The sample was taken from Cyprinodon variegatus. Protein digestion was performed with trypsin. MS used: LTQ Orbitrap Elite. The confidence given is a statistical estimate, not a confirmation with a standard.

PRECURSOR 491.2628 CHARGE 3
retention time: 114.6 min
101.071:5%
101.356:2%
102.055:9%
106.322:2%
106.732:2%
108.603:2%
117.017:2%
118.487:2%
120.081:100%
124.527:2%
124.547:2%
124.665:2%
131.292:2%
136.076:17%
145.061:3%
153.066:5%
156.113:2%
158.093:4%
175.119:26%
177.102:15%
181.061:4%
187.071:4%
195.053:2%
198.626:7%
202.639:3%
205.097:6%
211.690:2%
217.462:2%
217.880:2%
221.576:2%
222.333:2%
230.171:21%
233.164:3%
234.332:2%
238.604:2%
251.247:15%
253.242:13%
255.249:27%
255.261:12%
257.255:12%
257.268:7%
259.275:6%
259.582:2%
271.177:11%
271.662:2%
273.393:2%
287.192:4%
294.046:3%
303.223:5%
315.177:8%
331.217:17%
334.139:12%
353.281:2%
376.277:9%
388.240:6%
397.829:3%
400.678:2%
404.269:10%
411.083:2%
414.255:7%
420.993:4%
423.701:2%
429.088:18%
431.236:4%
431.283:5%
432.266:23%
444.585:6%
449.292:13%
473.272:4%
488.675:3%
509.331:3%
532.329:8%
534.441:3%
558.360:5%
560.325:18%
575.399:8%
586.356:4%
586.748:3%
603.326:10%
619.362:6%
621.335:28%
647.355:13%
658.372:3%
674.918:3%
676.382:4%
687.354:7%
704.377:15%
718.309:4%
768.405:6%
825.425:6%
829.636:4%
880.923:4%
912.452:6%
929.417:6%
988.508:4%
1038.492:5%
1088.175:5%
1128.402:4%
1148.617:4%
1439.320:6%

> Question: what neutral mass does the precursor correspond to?
1470.767 Da, calculated as (m/z − 1.00728) × 3.

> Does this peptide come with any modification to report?
Yes, the peptide has a TMT 6/10/11-plex tag on the N-terminus.

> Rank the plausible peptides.
  [+229.1629]-TTQSGFEGFLR [99%]

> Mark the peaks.
101.07 is Imm-Q; 102.06 is Imm-E; 120.08 is Imm-F; 145.06 is internal SG; 158.09 is y1-NH3; 175.12 is y1; 177.10 is internal GF-CO; 187.07 is internal EG; 205.10 is internal GF; 230.17 is cleaved tag; 271.18 is y2-NH3; 303.22 is a1; 331.22 is b1; 334.14 is internal GFE; 404.27 is a2; 414.26 is b2-H2O; 432.27 is b2; 532.33 is a3; 560.33 is b3; 603.33 is y5-H2O; 619.36 is a4; 621.34 is y5; 647.36 is b4; 676.38 is a5; 687.35 is b5-NH3; 704.38 is b5; 768.41 is y6; 825.43 is y7; 912.45 is y8

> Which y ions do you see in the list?
y1, y5, y6, y7 and y8.

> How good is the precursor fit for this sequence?
The deviation from the calculated m/z of 491.2629 is -0.3 ppm.